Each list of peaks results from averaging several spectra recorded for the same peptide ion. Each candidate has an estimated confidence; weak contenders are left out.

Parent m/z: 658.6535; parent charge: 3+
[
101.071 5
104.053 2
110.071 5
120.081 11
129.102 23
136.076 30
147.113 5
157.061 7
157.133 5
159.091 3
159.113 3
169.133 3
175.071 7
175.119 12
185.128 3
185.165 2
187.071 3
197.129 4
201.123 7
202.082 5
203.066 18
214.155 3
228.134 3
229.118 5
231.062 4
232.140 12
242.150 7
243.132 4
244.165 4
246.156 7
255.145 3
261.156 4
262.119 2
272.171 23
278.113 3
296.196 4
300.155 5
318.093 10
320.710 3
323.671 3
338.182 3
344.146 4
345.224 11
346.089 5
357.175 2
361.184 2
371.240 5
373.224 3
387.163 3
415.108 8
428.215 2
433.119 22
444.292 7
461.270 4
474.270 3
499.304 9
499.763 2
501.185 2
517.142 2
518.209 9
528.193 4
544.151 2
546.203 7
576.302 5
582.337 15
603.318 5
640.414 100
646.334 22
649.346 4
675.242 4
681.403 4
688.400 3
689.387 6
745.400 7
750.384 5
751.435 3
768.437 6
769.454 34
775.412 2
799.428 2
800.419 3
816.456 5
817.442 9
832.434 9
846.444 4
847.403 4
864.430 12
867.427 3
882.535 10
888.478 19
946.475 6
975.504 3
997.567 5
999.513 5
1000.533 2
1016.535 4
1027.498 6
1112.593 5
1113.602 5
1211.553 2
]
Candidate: KLMTEFNYN(deam)SVM(ox)QVPR 95% / KLMTEFN(deam)YNSVM(ox)QVPR 5%
PTMs: deamidation on N9 and oxidation on M12
Formula: C86H136N22O27S2
Calculated monoisotopic mass: 1972.9387 Da
Intensity explained: 26%
Source protein: Large ribosomal subunit protein uL5 (rplE, P62399)
Organism: Escherichia coli
Stretches of unproven order: K1-M3, M12-Q13
Peaks accounted for (first sequence): 101.07 is Imm-Q | 104.05 is Imm-M | 120.08 is Imm-F | 136.08 is Imm-Y | 175.12 is y1 | 255.15 is y2-NH3 | 272.17 is y2 | 323.67 is y5++ | 371.24 is y3 | 373.22 is b3 | 474.27 is b4 | 582.34 is y5-CH4SO | 603.32 is b5 | 646.33 is y5 | 681.40 is y6-CH4SO | 745.40 is y6 | 750.38 is b6 | 768.44 is y7-CH4SO | 832.43 is y7 | 847.40 is b7-NH3 | 864.43 is b7 | 1027.50 is b8

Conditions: Species sampled: Escherichia coli. The technique used to fragment the peptides was HCD.